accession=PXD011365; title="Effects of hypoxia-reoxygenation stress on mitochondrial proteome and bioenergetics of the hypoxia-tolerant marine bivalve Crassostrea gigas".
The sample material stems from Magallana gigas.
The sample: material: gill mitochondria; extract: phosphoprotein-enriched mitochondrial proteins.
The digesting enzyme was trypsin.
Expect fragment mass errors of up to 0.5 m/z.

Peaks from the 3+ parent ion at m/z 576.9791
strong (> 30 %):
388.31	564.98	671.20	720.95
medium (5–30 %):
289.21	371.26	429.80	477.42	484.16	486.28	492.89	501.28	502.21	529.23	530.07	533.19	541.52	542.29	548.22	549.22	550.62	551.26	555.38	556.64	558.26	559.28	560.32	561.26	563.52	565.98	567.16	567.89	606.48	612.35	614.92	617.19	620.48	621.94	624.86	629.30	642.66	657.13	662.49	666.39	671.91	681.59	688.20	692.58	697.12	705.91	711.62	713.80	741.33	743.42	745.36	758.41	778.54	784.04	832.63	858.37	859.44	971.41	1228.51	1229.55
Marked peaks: 671.20 (b13^2), 388.31 (y3), 720.95 (b14^2), 486.28 (b10^2 or b6-18), 550.62 (b11^2), 758.41 (y6), 629.30 (y5), 614.92 (b12^2), 501.28 (y4), 662.49 (b13-18^2), 858.37 (b9), 657.13 (y11^2), 289.21 (y2), 745.36 (b8), 1228.51 (b12), 556.64 (y9^2), 971.41 (b10), 429.80 (b9^2), 492.89 (y8^2), 477.42 (b10-18^2), 784.04 (y14-18^2), 371.26 (y3-17), 741.33 (y6-17), 612.35 (y5-17), 1229.55 (b12 M+1), 859.44 (b9 M+1), 502.21 (y4 M+1), 617.19 (b7), 713.80 (y12^2)
ID: SGSANSLQLLEQIVNR - 99%
Modified residues: none
Formula: C72H125N23O26
Calculated mass: 1727.9166 Da
Mass error: -0.7 ppm
Share of listed intensity explained: 60%
Bond coverage: 10 of 15
Observed mass: 1727.915 Da
Residues whose order the peaks leave open: S1-A4, S6-L7, N15-R16